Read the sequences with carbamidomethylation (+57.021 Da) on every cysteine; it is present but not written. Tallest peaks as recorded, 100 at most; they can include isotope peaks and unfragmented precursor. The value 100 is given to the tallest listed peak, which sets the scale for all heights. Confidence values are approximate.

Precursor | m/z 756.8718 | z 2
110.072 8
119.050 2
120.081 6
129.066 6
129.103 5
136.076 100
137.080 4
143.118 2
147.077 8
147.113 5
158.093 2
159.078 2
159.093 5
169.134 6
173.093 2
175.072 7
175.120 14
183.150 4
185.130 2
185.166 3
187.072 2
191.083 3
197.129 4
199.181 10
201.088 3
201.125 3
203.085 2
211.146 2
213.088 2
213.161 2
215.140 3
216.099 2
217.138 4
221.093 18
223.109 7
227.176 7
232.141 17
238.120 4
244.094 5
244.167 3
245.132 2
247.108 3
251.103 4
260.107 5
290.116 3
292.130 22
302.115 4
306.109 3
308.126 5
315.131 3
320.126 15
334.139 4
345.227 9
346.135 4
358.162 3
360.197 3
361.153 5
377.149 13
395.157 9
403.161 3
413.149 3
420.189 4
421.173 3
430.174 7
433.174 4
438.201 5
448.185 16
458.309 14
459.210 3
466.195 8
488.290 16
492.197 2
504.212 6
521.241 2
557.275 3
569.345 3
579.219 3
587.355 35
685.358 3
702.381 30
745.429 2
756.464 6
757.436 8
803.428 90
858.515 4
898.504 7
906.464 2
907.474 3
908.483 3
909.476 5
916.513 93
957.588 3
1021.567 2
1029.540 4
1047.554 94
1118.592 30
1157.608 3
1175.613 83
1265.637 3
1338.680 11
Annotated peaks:
y1 +R	175.120
y2 +G	232.141
y3 +L	345.227
y4 +L	458.309
y5 +E	587.355
y6 +D	702.381
y7 +T	803.428
y8 +L	916.513
y9 +M	1047.554
y10 +A	1118.592
y11 +G	1175.613
y12 +Y	1338.680
b2 +SS	175.072
b4 +YG	395.157
b5 +A	466.195
y1-NH3	158.093
y5-H2O	569.345
y6-NH3	685.358
y8-H2O	898.504
y9-H2O	1029.540
y11-H2O	1157.608
b3-H2O	320.126
b4-H2O	377.149
b5-H2O	448.185
b6-H2O	579.219
a2	147.077
a5	438.201
int(GA)	129.066
int(LT-H2O)	197.129
int(LL-CO)	199.181
int(AM)	203.085
int(LT)	215.140
int(ML-CO)	217.138
int(YG)	221.093
int(SY-CO)	223.109
int(LL)	227.176
int(ML)	245.132
int(SY)	251.103
int(GAM)	260.107
int(SYG-H2O)	290.116
int(YGA)	292.130
int(SYG)	308.126
int(DEL)	358.162
int(LTDE)	459.210
imm Y	136.076
imm Y 13C	137.080
Peptide call: SSYGAMLTDELLGR
Assignment confidence: 99%
Formula: C64H105N17O23S; Precursor error: +0.0 ppm; Cleavages seen: 12 of 13; Organism: Streptomyces rimosus; Order taken from the database: none

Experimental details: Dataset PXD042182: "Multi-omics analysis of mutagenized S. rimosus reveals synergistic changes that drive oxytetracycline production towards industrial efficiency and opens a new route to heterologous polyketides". The sample material stems from Streptomyces rimosus subsp. rimosus. Sample conditions: material: cells. The digest was prepared with trypsin. The instrument used was Q Exactive HF. Where isotope peaks gave a fragment's charge, it was converted to its singly charged m/z.